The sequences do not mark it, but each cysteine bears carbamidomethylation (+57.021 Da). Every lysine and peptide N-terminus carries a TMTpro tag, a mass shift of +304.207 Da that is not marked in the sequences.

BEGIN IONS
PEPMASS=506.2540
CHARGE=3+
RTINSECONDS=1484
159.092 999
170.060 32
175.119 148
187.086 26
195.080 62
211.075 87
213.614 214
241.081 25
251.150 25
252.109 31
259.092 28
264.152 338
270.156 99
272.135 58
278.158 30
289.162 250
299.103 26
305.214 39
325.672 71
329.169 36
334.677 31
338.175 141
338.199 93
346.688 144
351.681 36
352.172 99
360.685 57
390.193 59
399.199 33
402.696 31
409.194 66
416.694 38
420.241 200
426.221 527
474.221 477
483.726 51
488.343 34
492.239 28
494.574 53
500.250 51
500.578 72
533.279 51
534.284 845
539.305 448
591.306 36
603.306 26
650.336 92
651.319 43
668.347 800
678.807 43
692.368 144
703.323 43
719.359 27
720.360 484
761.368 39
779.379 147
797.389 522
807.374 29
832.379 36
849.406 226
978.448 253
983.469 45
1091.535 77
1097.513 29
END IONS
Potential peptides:
  DNWEELHNR (99%)
Modified residues: only the fixed ones
Chemical formula: C59[13C]7H98N18[15N]2O21
Monoisotopic mass: 1515.7391 Da
Error: +0.7 ppm
From protein: Puromycin-sensitive aminopeptidase (Npepps, Q11011)
Position in protein: 834-842
Measured neutral mass: 1515.740 Da
Order taken from the database: none
Assigned peaks:
175.119,y1+
289.162,y2+
426.221,y3+
213.614,y3++
539.305,y4+
270.156,y4++
668.347,y5+
334.677,y5++
797.389,y6+
399.199,y6++
983.469,y7+
492.239,y7++
1097.513,y8+
420.241,b1+
534.284,b2+
720.360,b3+
849.406,b4+
978.448,b5+
1091.535,b6+
272.135,y2-NH3+
409.194,y3-NH3+
650.336,y5-H2O+
651.319,y5-NH3+
325.672,y5-H2O++
779.379,y6-H2O+
390.193,y6-H2O++
483.726,y7-NH3++
832.379,b4-NH3+
692.368,a3+
500.250,precursor-H2O+++
500.578,precursor-NH3+++
241.081,int(EE-H2O)
251.150,int(LH)
252.109,int(HN)
259.092,int(EE)
159.092,Imm-W
305.214,whole tag

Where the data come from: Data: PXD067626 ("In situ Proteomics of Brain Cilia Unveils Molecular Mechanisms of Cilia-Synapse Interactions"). The sample is from Mus musculus. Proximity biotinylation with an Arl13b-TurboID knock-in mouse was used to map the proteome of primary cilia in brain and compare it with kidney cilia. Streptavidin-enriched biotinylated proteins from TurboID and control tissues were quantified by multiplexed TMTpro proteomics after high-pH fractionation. Sample conditions: extract: streptavidin-enriched biotinylated proteins; fraction: fraction 3. Digestion was done with trypsin. These are HCD spectra.